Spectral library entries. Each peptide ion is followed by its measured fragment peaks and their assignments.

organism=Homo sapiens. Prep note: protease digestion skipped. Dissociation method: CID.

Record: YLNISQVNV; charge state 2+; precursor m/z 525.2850
151.067 = 3%
151.077 = 2%
151.086 = 4%
151.097 = 2%
151.105 = 3%
151.115 = 4%
151.125 = 35%
151.137 = 18%
151.145 = 6%
151.155 = 3%
151.165 = 3%
151.173 = 3%
151.182 = 3%
151.192 = 2%
178.252 = 100%
220.915 = 3%
232.129 = 4% [y2]
324.415 = 3%
331.197 = 5% [y3]
441.266 = 31%
459.259 = 5% [y4]
466.765 = 4%
472.255 = 3%
485.242 = 4%
493.215 = 4%
504.282 = 20% [b4]
506.760 = 5%
506.916 = 4%
507.294 = 5%
507.378 = 6%
516.316 = 4%
543.745 = 9%
546.287 = 21% [y5]
719.375 = 10% [b6]
747.365 = 3%
818.442 = 11% [b7]
822.453 = 4%
824.422 = 4%
831.480 = 4%
850.411 = 12%
932.485 = 5% [b8]
Confidence in the match: 0.99

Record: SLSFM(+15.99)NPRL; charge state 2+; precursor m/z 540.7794
151.128 = 10%
173.128 = 21% [a2]
178.245 = 10%
178.255 = 25%
201.123 = 15% [b2]
207.112 = 4% [int SF-CO]
219.133 = 1%
235.107 = 3% [int SF]
240.134 = 3%
270.145 = 7% [b3-H2O]
288.155 = 6% [b3]
288.202 = 3% [y2]
312.191 = 1%
364.132 = 3%
375.173 = 5%
385.255 = 23% [y3]
389.218 = 3%
397.203 = 5% [y6^2]
417.213 = 9% [b4-H2O]
418.728 = 3%
431.715 = 23% [y7-H2O^2]
435.223 = 1% [b4]
440.720 = 92% [y7^2]
457.740 = 1%
459.737 = 3%
466.228 = 5% [b8-H2O^2]
475.232 = 20% [b8^2]
475.272 = 3%
478.236 = 1%
482.249 = 2%
483.813 = 3%
484.314 = 3%
495.280 = 3%
497.259 = 1% [y8^2]
499.298 = 34% [y4]
499.774 = 4%
507.103 = 2%
508.777 = 6% [p-CH4SO^2]
514.255 = 6%
517.734 = 3%
517.810 = 3%
522.272 = 1%
522.727 = 2%
522.771 = 3%
523.134 = 1%
523.268 = 8%
523.761 = 3%
564.248 = 8% [b5-H2O]
582.260 = 5% [b5]
646.334 = 33% [y5]
661.264 = 2%
678.292 = 4% [b6-H2O]
679.273 = 6% [b6-NH3]
696.298 = 6% [b6]
729.405 = 1% [y6-CH4SO]
749.344 = 3%
770.383 = 4%
782.532 = 3%
793.403 = 32% [y6]
821.417 = 3%
861.359 = 3%
862.428 = 2% [y7-H2O]
880.434 = 100% [y7]
887.493 = 3%
Confidence in the match: 0.99

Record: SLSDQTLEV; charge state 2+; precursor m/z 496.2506
151.123 = 10%
151.131 = 16%
173.128 = 3% [a2]
178.253 = 74%
183.113 = 11% [b2-H2O]
184.073 = 8%
199.180 = 8%
201.124 = 3% [b2]
223.491 = 3%
227.175 = 17%
229.118 = 29% [y2-H2O]
247.129 = 21% [y2]
249.159 = 5%
340.260 = 8%
360.213 = 8% [y3]
365.214 = 9%
365.717 = 13%
371.716 = 9%
383.242 = 3%
428.705 = 5%
430.714 = 10%
437.711 = 15%
438.241 = 5%
449.790 = 11%
451.771 = 11%
459.814 = 5%
461.261 = 36% [y4]
467.802 = 11%
473.238 = 4%
477.769 = 4%
477.824 = 14%
477.953 = 3%
478.239 = 11%
478.273 = 4%
478.316 = 3%
478.690 = 11%
478.819 = 5%
478.857 = 3%
479.225 = 9%
504.833 = 3%
505.263 = 3%
513.231 = 4% [b5-H2O]
513.884 = 4%
531.241 = 30% [b5]
559.290 = 4%
610.357 = 3%
632.287 = 14% [b6]
652.392 = 28%
693.358 = 3%
715.470 = 4%
727.366 = 16% [b7-H2O]
729.425 = 5%
730.426 = 5%
745.374 = 55% [b7]
765.477 = 19%
773.367 = 4% [y7-H2O]
789.448 = 10%
791.378 = 3% [y7]
806.420 = 4%
812.500 = 5%
856.405 = 21% [b8-H2O]
857.396 = 14% [b8-NH3]
860.422 = 4%
874.415 = 100% [b8]
Confidence in the match: 0.99

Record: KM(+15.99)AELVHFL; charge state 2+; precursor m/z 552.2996
151.125 = 14%
151.133 = 4%
178.251 = 57%
221.084 = 3%
243.133 = 12% [int EL]
249.090 = 8%
251.150 = 3%
279.170 = 24% [y2]
285.135 = 7% [int HF]
346.224 = 3%
364.234 = 9%
369.214 = 3%
387.223 = 13%
399.221 = 5%
404.705 = 15% [b7-NH3^2]
413.217 = 100% [b7^2]
416.229 = 30% [y3]
422.718 = 15%
443.272 = 3%
454.754 = 7%
472.756 = 26%
476.216 = 3% [b4]
477.201 = 5%
477.729 = 7%
478.233 = 11% [b8-NH3^2]
480.256 = 14%
486.252 = 8%
486.753 = 72% [b8^2]
487.242 = 60%
495.758 = 14%
503.238 = 5%
503.296 = 6%
511.789 = 8%
515.298 = 5% [y4]
520.300 = 62% [p-CH4SO^2]
529.298 = 6%
534.267 = 3%
534.693 = 3%
534.769 = 7%
589.302 = 6% [b5]
598.294 = 6%
624.271 = 7%
624.369 = 7% [b6-CH4SO]
627.323 = 11%
628.377 = 10% [y5]
688.370 = 47% [b6]
697.872 = 3%
703.365 = 5%
716.371 = 16%
740.329 = 12%
742.351 = 6%
745.362 = 12%
755.493 = 5%
761.432 = 9% [b7-CH4SO]
825.431 = 42% [b7]
826.423 = 18%
827.408 = 3%
828.465 = 11% [y7]
844.430 = 40%
855.434 = 22%
884.460 = 5%
911.494 = 8% [y8-CH4SO]
973.472 = 15%
975.496 = 37% [y8]
Confidence in the match: 0.99

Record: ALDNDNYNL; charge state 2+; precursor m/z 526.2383
151.128 = 29%
178.251 = 94%
187.144 = 4%
215.138 = 4%
229.118 = 4% [y2-NH3]
246.145 = 13% [y2]
249.160 = 9%
251.151 = 4%
254.149 = 4%
278.114 = 4%
367.233 = 4%
409.208 = 18% [y3]
412.744 = 9%
416.705 = 4%
418.720 = 3%
419.224 = 3%
425.712 = 7%
434.716 = 8%
437.154 = 4%
438.146 = 4%
456.318 = 3%
460.691 = 12%
460.741 = 4%
461.186 = 13%
482.209 = 3%
484.313 = 8%
493.735 = 8%
500.209 = 4%
501.199 = 5%
502.787 = 4%
503.725 = 4%
506.223 = 4% [y4-NH3]
507.773 = 4%
508.378 = 3%
508.717 = 19%
508.788 = 4%
509.213 = 32%
517.787 = 4%
543.747 = 8%
544.742 = 3%
569.242 = 31%
626.242 = 10% [b6-NH3]
643.267 = 21% [b6]
668.308 = 22%
711.397 = 4%
737.333 = 5%
776.354 = 4%
781.395 = 12%
789.303 = 15% [b7-NH3]
806.328 = 18% [b7]
835.433 = 4%
836.436 = 14%
849.340 = 8% [y7-H2O]
850.328 = 5%
850.418 = 3%
862.454 = 10%
867.350 = 3% [y7]
868.425 = 33%
903.351 = 18% [b8-NH3]
904.343 = 11%
919.370 = 4%
920.373 = 57% [b8]
921.360 = 100%
921.460 = 5%
Confidence in the match: 0.99